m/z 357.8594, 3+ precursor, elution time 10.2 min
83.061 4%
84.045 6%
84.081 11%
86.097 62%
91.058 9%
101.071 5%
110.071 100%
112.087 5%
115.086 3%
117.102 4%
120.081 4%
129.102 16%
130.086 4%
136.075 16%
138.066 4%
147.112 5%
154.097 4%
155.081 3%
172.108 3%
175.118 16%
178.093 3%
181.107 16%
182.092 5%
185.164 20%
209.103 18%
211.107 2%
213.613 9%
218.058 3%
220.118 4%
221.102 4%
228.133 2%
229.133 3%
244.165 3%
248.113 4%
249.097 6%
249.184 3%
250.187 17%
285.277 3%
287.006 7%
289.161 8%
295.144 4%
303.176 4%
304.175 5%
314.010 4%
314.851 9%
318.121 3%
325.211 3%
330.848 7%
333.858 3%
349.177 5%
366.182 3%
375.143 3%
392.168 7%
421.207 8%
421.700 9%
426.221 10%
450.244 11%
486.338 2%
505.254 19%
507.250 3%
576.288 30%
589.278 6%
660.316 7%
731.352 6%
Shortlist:
* LVQAAYHNR (confident)
Elemental formula: C47H74N16O13; Precursor mass error: -5.4 ppm; Explained intensity: 50%; Bond coverage: 6 of 8; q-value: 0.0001; Species: Nitrospira moscoviensis
Annotation: 84.045 imm Q-NH3, 86.097 imm L/I, 101.071 imm Q, 110.071 imm H, 112.087 imm R-NH3, 136.075 imm Y, 175.118 y_1, 185.164 a_2, 213.613 y_3^2+, 228.133 int. VQ, 289.161 y_2, 295.144 y_4^2+, 366.182 y_6^2+, 421.700 y_7-NH3^2+, 426.221 y_3, 589.278 y_4, 660.316 y_5, 731.352 y_6

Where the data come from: The sample was sourced from Nitrospira moscoviensis. Proteins were cut into peptides with trypsin. The spectra were recorded on Q Exactive.